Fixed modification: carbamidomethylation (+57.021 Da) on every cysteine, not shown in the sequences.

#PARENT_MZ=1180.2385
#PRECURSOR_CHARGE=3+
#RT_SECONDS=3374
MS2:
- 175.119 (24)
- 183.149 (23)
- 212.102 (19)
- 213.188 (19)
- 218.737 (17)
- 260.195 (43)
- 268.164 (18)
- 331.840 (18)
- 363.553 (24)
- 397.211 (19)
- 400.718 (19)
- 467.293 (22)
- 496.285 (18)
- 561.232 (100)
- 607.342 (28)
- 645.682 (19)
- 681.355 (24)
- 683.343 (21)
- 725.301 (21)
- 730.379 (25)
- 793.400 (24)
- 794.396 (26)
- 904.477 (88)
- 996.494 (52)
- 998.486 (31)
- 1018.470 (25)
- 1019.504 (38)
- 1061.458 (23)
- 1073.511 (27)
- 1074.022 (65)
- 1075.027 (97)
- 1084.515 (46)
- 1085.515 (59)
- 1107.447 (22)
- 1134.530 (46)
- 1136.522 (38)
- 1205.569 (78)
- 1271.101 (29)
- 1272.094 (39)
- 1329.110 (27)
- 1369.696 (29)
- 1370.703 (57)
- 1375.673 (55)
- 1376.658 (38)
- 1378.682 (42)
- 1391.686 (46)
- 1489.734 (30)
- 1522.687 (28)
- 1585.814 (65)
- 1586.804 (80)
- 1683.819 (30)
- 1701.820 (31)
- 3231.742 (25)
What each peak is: 904.48 (y8); 1586.80 (y15 isotope); 1205.57 (y11); 1585.81 (y15); 1085.52 (y21^2+); 1375.67 (y13); 996.49 (b11); 1134.53 (y10); 260.20 (y2); 1272.09 (y24^2+); 1019.50 (y9); 1369.70 (b14); 607.34 (y5); 1522.69 (y29^2+); 793.40 (y15^2+); 681.36 (b8); 212.10 (internal-GGP); 268.16 (internal-GPL)
Suggested sequence: VAGGPLGEVTDPLYPGGSFDPLGLADDPEAFAELK with an aluminium ion in place of three protons (+23.958 Da) (unlocalised) [0.40]; else anything else [0.60]
Measured neutral mass: 3537.694 Da

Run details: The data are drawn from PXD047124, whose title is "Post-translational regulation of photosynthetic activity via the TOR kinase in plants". The origin of the sample is Nicotiana benthamiana. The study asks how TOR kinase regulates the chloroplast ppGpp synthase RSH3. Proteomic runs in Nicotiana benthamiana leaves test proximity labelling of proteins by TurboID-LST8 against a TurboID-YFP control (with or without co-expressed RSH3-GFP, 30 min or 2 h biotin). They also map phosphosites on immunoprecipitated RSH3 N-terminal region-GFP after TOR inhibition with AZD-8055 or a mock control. Peptides were produced with trypsin as the protease. These are HCD spectra acquired on Q Exactive.